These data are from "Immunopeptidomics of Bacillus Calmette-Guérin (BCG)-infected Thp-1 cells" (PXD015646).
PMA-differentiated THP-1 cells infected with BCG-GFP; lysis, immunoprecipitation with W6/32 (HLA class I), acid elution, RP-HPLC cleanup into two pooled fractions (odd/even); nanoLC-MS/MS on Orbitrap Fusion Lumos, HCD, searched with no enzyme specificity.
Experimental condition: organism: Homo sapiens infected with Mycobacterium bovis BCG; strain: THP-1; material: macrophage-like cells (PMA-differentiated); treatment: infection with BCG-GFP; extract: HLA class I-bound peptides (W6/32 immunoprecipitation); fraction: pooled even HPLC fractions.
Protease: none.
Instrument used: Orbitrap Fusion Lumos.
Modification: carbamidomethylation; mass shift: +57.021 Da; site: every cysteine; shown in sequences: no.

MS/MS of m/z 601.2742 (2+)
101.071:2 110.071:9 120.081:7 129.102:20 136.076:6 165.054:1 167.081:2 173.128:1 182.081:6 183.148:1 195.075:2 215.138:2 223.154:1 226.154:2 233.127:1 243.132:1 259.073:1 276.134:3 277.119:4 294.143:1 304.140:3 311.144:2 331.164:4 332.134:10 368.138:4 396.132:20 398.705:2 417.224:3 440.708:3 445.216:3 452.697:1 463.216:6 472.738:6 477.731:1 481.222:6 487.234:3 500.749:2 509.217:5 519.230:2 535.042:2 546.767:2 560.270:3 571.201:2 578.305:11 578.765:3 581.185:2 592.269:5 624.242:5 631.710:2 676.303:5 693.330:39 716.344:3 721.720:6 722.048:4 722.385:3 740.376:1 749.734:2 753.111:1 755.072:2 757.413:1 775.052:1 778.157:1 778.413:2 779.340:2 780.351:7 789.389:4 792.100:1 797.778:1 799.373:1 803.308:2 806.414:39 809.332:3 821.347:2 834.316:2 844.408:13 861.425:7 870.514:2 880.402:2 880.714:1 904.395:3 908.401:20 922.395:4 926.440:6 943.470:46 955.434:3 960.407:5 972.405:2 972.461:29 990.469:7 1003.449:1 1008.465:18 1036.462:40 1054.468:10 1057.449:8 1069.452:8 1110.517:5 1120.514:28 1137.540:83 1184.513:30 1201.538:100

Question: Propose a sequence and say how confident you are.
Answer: (pyro)-QM(ox)HLDRQQF
Confidence: very high, 99%

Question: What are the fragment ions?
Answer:
y2: 294.143
y4: 578.305
y5: 693.330
y6: 806.414
y7: 943.470
b2: 259.073
b3: 396.132
b4: 509.217
b5: 624.242
b6: 780.351
b7: 908.401
b8: 1036.462
y2-H2O: 276.134
y2-NH3: 277.119
y5-NH3: 676.303
y6-NH3: 789.389
y7-NH3: 926.440
b2-CH4SO: 195.075
b3-CH4SO: 332.134
b4-CH4SO: 445.216
b6-CH4SO: 716.344
b7-CH4SO: 844.408
b8-CH4SO: 972.461
a3: 368.138
a4: 481.222
a7: 880.402
a8: 1008.465
precursor-H2O++: 592.269
precursor: 1201.538
immonium Q: 101.071
immonium H: 110.071
immonium F: 120.081

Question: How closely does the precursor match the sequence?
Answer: Calc. m/z 601.2746, error -0.6 ppm.

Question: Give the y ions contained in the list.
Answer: y2, y4, y5, y6 and y7.

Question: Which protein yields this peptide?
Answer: Protein transport protein Sec24D (SEC24D, O94855, Homo sapiens), residues 665 to 673.

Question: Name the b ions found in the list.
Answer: b2, b3, b4, b5, b6, b7 and b8.